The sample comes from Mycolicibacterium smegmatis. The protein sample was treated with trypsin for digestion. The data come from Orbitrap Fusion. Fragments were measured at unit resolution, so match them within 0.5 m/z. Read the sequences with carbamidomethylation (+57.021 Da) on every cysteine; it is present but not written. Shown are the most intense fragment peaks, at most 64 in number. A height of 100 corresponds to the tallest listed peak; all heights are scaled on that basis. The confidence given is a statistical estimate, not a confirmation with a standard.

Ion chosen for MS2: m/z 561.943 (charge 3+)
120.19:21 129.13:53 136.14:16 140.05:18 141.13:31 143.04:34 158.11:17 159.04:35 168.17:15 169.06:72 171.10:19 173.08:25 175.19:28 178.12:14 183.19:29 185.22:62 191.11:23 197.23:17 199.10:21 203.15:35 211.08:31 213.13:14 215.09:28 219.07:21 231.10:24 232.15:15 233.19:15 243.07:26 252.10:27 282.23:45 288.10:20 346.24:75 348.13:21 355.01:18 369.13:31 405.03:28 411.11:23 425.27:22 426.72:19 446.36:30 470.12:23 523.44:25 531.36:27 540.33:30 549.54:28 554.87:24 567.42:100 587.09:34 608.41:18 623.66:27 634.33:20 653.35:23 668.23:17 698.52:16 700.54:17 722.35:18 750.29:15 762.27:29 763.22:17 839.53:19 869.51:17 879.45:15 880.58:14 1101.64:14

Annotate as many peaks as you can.
158.11 [y1-NH3], 159.04 [imm(W)], 175.19 [y1], 203.15 [a2], 213.13 [b2-H2O or y3++], 231.10 [b2], 288.10 [y2], 425.27 [y3], 540.33 [y4], 587.09 [y9++], 653.35 [y5], 698.52 [b7 or b12++], 839.53 [y6], 1101.64 [y8]

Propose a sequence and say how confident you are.
TEPALADM[Oxidation]WLDHLR
Estimated confidence: 0.99